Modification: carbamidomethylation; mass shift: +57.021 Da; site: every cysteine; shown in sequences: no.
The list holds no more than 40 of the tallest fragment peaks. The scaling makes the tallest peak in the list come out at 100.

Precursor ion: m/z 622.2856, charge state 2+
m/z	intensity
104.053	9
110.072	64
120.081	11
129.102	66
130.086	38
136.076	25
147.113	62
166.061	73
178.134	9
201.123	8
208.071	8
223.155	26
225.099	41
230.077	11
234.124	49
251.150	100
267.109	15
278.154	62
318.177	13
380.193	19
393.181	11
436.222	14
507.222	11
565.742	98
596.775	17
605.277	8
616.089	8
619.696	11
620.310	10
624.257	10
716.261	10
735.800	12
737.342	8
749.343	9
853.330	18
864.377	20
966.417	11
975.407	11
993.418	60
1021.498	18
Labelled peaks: imm. M (104.053); imm. H (110.072); y1-H2O (129.102); y1-NH3 (130.086); y1 (147.113); a2 (223.155); int(ND) (230.077); b2 (251.150); int(HE) (267.109); y2 (278.154); b3 (380.193); y3 (393.181); y4 (507.222); y9^2+ (565.742); y5 (620.310); b5 (624.257); b6 (737.342); y6 (749.343); y7 (864.377); b8 (966.417); y8-H2O (975.407); y8 (993.418)
Peptide call: IHEDELNDMK
Probability: 0.99
Modifications: none; Molecular formula: C51H82N14O20S; Calculated mass: 1242.5551 Da; Error: +1.3 ppm; Explained intensity: 67%; Bonds covered: 9 of 9; Protein: Cell cycle progression protein 1 (CCPG1, Q9ULG6); Residues: 250-259; Taxon: Homo sapiens; Order not shown by the fragments: none

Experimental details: Sample: Homo sapiens. Sample details: method: Q Exactive, LC-MS/MS. Peptides were generated by digestion with trypsin. Fragmentation was carried out by HCD.